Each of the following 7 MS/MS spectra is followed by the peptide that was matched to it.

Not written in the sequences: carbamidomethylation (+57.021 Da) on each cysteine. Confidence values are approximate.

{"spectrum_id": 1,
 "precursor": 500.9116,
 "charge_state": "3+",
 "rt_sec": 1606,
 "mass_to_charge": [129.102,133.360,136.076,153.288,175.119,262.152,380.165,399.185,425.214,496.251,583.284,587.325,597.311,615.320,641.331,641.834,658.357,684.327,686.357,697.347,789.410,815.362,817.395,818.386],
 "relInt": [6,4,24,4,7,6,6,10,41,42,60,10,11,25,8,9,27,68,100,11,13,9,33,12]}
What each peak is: 175.119: y1, 262.152: y2, 425.214: y3, 496.251: y4, 583.284: y5, 684.327: y6, 815.362: y7, 686.357: b6, 817.395: b7, 399.185: y7-H2O++, 597.311: b5-H2O, 789.410: a7, 136.076: Y immonium
Assignment: (+43.01)-RRGTTAMTSAYSR - very likely
Protein: Melanoma-associated antigen B4 (MAGEB4, O15481); Taxon: Homo sapiens; Measured neutral mass: 1499.713 Da; Order taken from the database: R1-A6

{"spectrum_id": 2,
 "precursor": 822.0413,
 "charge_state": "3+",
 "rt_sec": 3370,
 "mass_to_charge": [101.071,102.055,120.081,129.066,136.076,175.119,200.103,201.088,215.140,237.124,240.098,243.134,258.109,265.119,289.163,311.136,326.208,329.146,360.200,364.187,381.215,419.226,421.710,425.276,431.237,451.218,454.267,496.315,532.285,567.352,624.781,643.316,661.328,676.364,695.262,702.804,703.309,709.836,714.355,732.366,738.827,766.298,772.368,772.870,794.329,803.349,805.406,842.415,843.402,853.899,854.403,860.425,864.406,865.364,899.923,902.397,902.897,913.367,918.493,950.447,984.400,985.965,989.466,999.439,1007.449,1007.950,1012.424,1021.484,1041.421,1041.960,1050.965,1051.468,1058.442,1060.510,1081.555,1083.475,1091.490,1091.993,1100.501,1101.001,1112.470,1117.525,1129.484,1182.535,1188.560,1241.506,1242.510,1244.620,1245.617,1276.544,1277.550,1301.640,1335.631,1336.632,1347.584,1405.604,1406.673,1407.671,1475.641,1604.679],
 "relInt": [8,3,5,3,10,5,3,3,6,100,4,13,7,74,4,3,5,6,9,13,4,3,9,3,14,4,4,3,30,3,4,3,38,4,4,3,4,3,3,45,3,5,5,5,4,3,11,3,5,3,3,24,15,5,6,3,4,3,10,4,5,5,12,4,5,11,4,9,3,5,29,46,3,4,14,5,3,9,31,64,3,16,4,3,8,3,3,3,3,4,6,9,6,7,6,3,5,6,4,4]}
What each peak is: 175.119: y1, 289.163: y2, 360.200: y3, 431.237: y4, 532.285: y5, 661.328: y6, 732.366: y7, 860.425: y8, 989.466: y9, 1060.510: y10, 1117.525: y11, 1188.560: y12, 1335.631: y13, 1406.673: y14, 772.368: y15++, 853.899: y16++, 1007.449: y18++, 1050.965: y19++, 1100.501: y20++, 265.119: b2, 364.187: b3, 451.218: b4, 1058.442: b8, 1129.484: b9, 1276.544: b10, 1347.584: b11, 702.804: b12++, 1475.641: b13, 1604.679: b14, 902.397: b16++, 643.316: y6-H2O, 714.355: y7-H2O, 842.415: y8-H2O, 843.402: y8-NH3, 421.710: y8-H2O++, 1041.960: y19-H2O++, 1091.490: y20-H2O++, 1091.993: y20-NH3++, 237.124: a2, 129.066: int(AG), 200.103: int(QA), 201.088: int(AE), 240.098: int(EQ-H2O), 258.109: int(EQ), 311.136: int(AEQ-H2O), 329.146: int(AEQ), 101.071: Q immonium, 102.055: E immonium, 120.081: F immonium, 136.076: Y immonium, 703.309: b12++ M+1, 772.870: y15++ M+1, 854.403: y16++ M+1, 902.897: b16++ M+1, 1007.950: y18++ M+1, 1051.468: y19++ M+1, 1101.001: y20++ M+1, 1277.550: b10 M+1, 1336.632: y13 M+1, 1407.671: y14 M+1
Assignment: TYVSCFYHAFAGAEQAETAANR - near certain
Measured neutral mass: 2463.102 Da; Order taken from the database: T1-Y2, C5-F6

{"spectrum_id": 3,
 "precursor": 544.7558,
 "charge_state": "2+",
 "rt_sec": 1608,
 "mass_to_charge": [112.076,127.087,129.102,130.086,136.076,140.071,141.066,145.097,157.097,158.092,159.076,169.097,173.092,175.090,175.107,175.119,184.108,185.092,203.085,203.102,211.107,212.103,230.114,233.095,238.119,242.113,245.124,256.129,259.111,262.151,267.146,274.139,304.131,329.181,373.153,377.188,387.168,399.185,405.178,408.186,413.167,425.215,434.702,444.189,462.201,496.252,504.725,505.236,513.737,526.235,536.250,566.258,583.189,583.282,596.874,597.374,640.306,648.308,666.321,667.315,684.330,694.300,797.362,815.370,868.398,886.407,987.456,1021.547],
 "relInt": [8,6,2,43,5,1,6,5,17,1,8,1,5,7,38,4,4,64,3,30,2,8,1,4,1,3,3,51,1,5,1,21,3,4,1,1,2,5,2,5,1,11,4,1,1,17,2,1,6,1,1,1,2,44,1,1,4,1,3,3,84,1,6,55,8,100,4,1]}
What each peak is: 175.119: y1, 262.151: y2, 425.215: y3, 496.252: y4, 583.282: y5, 684.330: y6, 815.370: y7, 408.186: y7++, 886.407: y8, 987.456: y9, 203.102: b2, 274.139: b3, 405.178: b4, 158.092: y1-NH3, 245.124: y2-NH3, 566.258: y5-NH3, 666.321: y6-H2O, 797.362: y7-H2O, 399.185: y7-H2O++, 868.398: y8-H2O, 434.702: y8-H2O++, 185.092: b2-H2O, 256.129: b3-H2O, 387.168: b4-H2O, 175.107: a2, 377.188: a4, 141.066: int(SA-H2O), 145.097: int(TA-CO), 159.076: int(SA), 173.092: int(TA), 175.090: int(AM-CO), 203.085: int(AM), 233.095: int(MT), 304.131: int(TAM), 136.076: Y immonium
Assignment: TTAMTSAYSR - near certain
Protein: Melanoma-associated antigen B4 (MAGEB4, O15481); Taxon: Homo sapiens; Measured neutral mass: 1087.497 Da; Order taken from the database: none

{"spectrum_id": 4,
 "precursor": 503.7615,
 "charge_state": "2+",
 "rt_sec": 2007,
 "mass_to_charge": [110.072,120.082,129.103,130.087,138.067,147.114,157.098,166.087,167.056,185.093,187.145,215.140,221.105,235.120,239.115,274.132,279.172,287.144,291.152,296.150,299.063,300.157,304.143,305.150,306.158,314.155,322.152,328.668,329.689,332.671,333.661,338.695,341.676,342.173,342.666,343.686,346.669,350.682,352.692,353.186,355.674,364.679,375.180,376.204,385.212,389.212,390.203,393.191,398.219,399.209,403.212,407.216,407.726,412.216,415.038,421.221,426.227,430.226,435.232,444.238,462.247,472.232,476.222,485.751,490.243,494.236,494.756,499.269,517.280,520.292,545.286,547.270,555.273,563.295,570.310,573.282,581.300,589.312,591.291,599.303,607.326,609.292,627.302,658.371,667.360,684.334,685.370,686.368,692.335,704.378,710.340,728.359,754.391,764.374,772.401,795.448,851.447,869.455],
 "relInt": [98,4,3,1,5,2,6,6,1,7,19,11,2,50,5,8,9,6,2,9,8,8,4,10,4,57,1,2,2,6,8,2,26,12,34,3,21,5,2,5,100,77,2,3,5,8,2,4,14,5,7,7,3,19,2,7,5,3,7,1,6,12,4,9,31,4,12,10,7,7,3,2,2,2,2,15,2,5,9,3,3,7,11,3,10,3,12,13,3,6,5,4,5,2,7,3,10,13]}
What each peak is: 166.087: y1, 279.172: y2, 517.280: y4, 685.370: y6, 772.401: y7, 869.455: y8, 435.232: y8++, 235.120: b2, 322.152: b3, 490.243: b5, 627.302: b6, 314.155: b6++, 364.679: b7++, 421.221: b8++, 499.269: y4-H2O, 570.310: y5-H2O, 667.360: y6-H2O, 754.391: y7-H2O, 851.447: y8-H2O, 426.227: y8-H2O++, 304.143: b3-H2O, 472.232: b5-H2O, 609.292: b6-H2O, 305.150: b6-H2O++, 710.340: b7-H2O, 355.674: b7-H2O++, 412.216: b8-H2O++, 462.247: a5, 494.756: precursor-H2O++, 157.098: int(PS-CO), 185.093: int(PS), 187.145: int(TL-CO), 215.140: int(TL), 221.105: int(HT-H2O), 239.115: int(HT), 306.158: int(PAH), 353.186: int(PSPA), 393.191: int(SPAH), 520.292: int(PAHTL), 591.291: int(PSPAHT), 110.072: H immonium, 120.082: F immonium
Assignment: HPSPAHTLF - near certain
Protein: Protein N-terminal asparagine amidohydrolase (NTAN1, Q96AB6); Taxon: Homo sapiens; Measured neutral mass: 1005.508 Da; Order taken from the database: P4-A5

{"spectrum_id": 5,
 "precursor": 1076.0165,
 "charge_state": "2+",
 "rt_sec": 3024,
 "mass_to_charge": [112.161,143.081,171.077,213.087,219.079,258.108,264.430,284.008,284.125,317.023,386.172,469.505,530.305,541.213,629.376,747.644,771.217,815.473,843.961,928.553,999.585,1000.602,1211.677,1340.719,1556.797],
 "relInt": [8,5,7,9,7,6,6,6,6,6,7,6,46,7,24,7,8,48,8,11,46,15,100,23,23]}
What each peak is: 530.305: y4, 629.376: y5, 815.473: y7, 928.553: y8, 999.585: y9, 1211.677: y11, 1340.719: y12, 1556.797: y14, 258.108: b3-H2O, 213.087: int(PD), 219.079: int(MS), 284.125: int(PDA)
Assignment: SSTSTMSEEPDALSVVNQLR - very likely
Protein: Armadillo repeat-containing protein 1 (ARMC1, Q9NVT9); Taxon: Homo sapiens; Measured neutral mass: 2150.018 Da; Order taken from the database: S1-M6, S7-E8, P10-D11, S14-V15, N17-R20

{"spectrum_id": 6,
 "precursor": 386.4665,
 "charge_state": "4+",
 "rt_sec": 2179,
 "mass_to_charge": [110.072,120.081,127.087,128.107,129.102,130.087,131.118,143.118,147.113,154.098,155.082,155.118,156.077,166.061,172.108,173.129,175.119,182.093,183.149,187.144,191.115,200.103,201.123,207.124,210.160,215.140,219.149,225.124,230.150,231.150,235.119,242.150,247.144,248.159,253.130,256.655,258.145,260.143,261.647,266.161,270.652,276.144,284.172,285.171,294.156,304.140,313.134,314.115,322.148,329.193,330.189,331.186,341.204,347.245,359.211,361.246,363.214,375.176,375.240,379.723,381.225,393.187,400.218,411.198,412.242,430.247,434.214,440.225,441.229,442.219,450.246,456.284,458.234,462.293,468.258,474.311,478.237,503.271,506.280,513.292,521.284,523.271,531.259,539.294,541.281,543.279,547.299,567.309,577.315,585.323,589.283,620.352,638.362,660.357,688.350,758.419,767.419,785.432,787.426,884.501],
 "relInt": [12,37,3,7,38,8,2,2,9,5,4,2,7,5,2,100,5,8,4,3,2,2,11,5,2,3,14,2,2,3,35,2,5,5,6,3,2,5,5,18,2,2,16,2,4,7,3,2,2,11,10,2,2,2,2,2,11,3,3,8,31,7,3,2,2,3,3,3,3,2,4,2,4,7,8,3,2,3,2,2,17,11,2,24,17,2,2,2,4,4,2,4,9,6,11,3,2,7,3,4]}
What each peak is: 147.113: y1, 284.172: y2, 381.225: y3, 191.115: y3++, 468.258: y4, 539.294: y5, 638.362: y6, 785.432: y7, 884.501: y8, 330.189: b5++, 379.723: b6++, 359.211: b9+++, 129.102: y1-H2O, 130.087: y1-NH3, 266.161: y2-H2O, 363.214: y3-H2O, 450.246: y4-H2O, 521.284: y5-H2O, 620.352: y6-H2O, 767.419: y7-H2O, 258.145: int(VAS), 375.240: int(VFK), 393.187: int(ASPH), 474.311: int(VFKV), 110.072: H immonium, 120.081: F immonium
Assignment: FHVFKVFVASPHK - very likely
Protein: Calcium-binding protein 39-like (CAB39L, Q9H9S4); Taxon: Homo sapiens; Measured neutral mass: 1541.837 Da; Order taken from the database: F1-K5

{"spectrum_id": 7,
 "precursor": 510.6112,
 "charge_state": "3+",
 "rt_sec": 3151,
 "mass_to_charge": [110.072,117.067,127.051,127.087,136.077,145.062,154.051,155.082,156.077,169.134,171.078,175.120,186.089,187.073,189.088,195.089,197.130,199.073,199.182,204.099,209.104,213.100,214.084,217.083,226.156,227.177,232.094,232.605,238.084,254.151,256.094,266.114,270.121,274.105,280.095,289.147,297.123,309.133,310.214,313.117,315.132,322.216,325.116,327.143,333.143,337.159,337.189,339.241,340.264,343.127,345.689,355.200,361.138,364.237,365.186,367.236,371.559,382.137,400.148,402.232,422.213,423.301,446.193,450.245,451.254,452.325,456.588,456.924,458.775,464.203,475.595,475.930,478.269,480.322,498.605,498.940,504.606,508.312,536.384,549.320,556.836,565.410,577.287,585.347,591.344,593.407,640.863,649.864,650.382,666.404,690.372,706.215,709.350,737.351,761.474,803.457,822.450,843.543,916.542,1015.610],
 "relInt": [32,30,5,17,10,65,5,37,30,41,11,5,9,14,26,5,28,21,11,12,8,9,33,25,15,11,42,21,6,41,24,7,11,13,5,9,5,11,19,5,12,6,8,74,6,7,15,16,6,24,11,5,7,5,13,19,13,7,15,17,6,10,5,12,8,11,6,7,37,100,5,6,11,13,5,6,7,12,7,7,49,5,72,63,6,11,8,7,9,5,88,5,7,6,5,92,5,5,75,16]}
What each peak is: 156.077: y1, 213.100: y2, 270.121: y3, 327.143: y4, 464.203: y5, 232.605: y5++, 577.287: y6, 289.147: y6++, 690.372: y7, 345.689: y7++, 803.457: y8, 402.232: y8++, 916.542: y9, 458.775: y9++, 1015.610: y10, 508.312: y10++, 556.836: y11++, 585.347: y12++, 649.864: y13++, 145.062: b2, 232.094: b3, 361.138: b4, 195.089: y2-H2O, 309.133: y4-H2O, 640.863: y13-H2O++, 127.051: b2-H2O, 214.084: b3-H2O, 343.127: b4-H2O, 400.148: b5-H2O, 709.350: b8-H2O, 117.067: a2, 204.099: a3, 333.143: a4, 504.606: precursor-H2O+++, 127.087: int(GP-CO), 155.082: int(GP), 169.134: int(PV-CO), 187.073: int(EG), 189.088: int(SE-CO), 197.130: int(PV), 199.073: int(SE-H2O), 199.182: int(LL-CO), 217.083: int(SE), 227.177: int(LL), 254.151: int(GPV), 256.094: int(GSE-H2O), 274.105: int(GSE), 310.214: int(PVL), 340.264: int(LLL), 364.237: int(LLH), 367.236: int(GPVL), 423.301: int(PVLL), 536.384: int(PVLLL), 110.072: H immonium
Assignment: SGSEGPVLLLLHGGGH - near certain
Protein: Protein phosphatase methylesterase 1 (PPME1, Q9Y570); Taxon: Homo sapiens; Measured neutral mass: 1528.812 Da; Order taken from the database: S1-G2

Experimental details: The sample derives from Homo sapiens. These are HCD spectra.